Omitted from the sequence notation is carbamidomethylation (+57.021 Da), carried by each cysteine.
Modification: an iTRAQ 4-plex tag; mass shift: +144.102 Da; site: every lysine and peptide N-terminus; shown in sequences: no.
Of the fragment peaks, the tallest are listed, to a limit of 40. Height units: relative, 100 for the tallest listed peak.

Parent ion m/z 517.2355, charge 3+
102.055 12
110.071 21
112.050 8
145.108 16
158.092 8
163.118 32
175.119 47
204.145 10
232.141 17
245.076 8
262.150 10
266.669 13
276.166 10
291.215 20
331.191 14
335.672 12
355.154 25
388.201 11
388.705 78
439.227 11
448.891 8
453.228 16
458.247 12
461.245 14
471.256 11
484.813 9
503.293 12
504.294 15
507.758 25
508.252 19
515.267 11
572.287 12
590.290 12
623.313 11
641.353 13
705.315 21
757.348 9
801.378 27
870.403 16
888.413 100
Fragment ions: 102.055 -> imm. E, 145.108 -> tag ion, 158.092 -> y1-NH3, 175.119 -> y1, 262.150 -> y2, 458.247 -> b5, 461.245 -> y4, 515.267 -> b6, 572.287 -> b7, 590.290 -> y5, 705.315 -> y6
Candidates:
  AAGGGGGSGEDEAQSR (0.99)
PTMs: only the fixed ones
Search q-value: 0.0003
From protein: Golgi phosphoprotein 3 (Golph3, Q9CRA5)
Position in protein: 28-43
Measured neutral mass: 1548.685 Da
Residues whose order the peaks leave open: A1-G5, S8-E10, A13-Q14

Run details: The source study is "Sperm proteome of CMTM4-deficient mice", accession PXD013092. Organism: Mus musculus. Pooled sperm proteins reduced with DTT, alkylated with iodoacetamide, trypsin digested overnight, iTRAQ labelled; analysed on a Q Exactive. Sample details: material: sperm; itraq mix: Cmtm4 knockout and wild type. Proteins were subjected to digestion with trypsin. Measured on Q Exactive.